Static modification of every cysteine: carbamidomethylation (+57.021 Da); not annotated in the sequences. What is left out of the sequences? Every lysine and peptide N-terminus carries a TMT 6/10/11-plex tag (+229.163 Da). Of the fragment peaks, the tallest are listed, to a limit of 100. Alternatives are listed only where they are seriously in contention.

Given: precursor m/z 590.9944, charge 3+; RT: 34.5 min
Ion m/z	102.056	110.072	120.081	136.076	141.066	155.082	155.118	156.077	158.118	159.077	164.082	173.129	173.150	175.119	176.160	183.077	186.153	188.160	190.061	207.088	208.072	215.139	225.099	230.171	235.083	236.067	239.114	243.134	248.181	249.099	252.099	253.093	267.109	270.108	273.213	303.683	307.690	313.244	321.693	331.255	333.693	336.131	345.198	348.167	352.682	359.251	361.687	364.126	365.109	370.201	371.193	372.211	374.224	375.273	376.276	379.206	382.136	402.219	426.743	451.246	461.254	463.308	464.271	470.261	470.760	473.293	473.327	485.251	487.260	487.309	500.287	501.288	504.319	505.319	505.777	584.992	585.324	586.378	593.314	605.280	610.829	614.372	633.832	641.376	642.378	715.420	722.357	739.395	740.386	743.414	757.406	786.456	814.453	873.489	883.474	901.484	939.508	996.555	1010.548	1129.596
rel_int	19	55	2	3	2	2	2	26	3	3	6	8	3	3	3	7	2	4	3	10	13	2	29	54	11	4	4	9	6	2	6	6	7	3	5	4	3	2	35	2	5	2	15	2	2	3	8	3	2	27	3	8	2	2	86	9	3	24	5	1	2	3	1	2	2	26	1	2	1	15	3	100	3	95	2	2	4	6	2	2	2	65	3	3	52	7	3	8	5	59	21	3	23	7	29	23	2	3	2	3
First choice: DGVIEASIN[Deamidated]HEK
Reliability: 0.99
Modifications: deamidation on N9
Calculated mass: 1769.9565 Da
Backbone bonds with an ion: 11 of 11
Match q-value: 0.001
Protein match: 26S proteasome non-ATPase regulatory subunit 3 (Psmd3, P14685)
Residues: 440-451
Measured neutral mass: 1769.961 Da
Identified fragments:
- 102.06: immonium E
- 110.07: immonium H
- 141.07: int AS-H2O
- 159.08: int AS
- 215.14: int IE-CO
- 225.10: int N[Deamidated]H-CO
- 230.17: intact tag
- 239.11: int HE-CO
- 243.13: int IE
- 249.10: int HE-H2O
- 253.09: int N[Deamidated]H
- 267.11: int HE
- 321.69: y3^2+
- 345.20: b1
- 359.25: y1-NH3
- 364.13: int N[Deamidated]HE-H2O
- 370.20: y4-H2O^2+
- 374.22: a2
- 376.28: y1
- 379.21: y4^2+
- 382.14: int N[Deamidated]HE
- 402.22: b2
- 426.74: y5-H2O^2+
- 470.26: y6-H2O^2+
- 473.29: a3
- 487.31: y2-H2O
- 501.29: b3
- 505.32: y2
- 505.78: y7-H2O^2+
- 584.99: parent-H2O^3+
- 585.32: parent-NH3^3+
- 586.38: a4
- 614.37: b4
- 633.83: b10^2+
- 642.38: y3
- 715.42: a5
- 739.40: y4-H2O
- 740.39: y4-NH3
- 743.41: b5
- 757.41: y4
- 786.46: a6
- 814.45: b6
- 873.49: a7
- 883.47: b7-H2O
- 901.48: b7
- 939.51: y6-H2O
- 996.56: b8-H2O
- 1010.55: y7-H2O
- 1129.60: b9

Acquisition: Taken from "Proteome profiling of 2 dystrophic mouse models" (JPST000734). The sample derives from Mus musculus. Cleaved with trypsin. The mass spectrometer used was Q Exactive, with HCD as the fragmentation method.